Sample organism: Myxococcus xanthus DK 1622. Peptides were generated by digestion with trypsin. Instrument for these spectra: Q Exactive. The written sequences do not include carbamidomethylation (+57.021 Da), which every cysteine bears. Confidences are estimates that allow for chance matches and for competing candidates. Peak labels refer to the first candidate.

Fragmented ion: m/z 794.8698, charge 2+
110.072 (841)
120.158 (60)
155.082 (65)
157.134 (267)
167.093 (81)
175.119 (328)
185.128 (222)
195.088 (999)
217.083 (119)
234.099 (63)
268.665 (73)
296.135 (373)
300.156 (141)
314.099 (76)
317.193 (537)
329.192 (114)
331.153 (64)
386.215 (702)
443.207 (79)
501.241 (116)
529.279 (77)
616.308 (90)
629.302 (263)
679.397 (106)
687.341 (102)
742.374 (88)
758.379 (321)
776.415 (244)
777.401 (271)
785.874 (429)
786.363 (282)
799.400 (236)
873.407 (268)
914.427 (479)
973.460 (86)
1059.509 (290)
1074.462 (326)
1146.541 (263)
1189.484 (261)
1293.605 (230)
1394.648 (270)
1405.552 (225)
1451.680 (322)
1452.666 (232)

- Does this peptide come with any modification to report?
  Modifications to report: none.

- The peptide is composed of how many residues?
  Residues: 16.

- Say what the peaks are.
  175.119 = y1, 317.193 = y3, 529.279 = y5, 616.308 = y6, 687.341 = y7, 758.379 = y8, 873.407 = y9, 1059.509 = y11, 1146.541 = y12, 1293.605 = y13, 1394.648 = y14, 1451.680 = y15, 195.088 = b2, 296.135 = b3, 443.207 = b4, 167.093 = a2, 785.874 = prec-H2O 2+, 786.363 = prec-NH3 2+, 110.072 = Imm-H

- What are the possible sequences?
  HGTFSSVDAASPDAAR [firm]
Likely co-fragmented peptide: LADTDCDGLQDGPGR (2+, m/z 795.35): 185.128 = b2, 300.156 = b3, 329.192 = y3, 386.215 = y4, 501.241 = y5, 629.302 = y6, 1074.462 = y10, 1189.484 = y11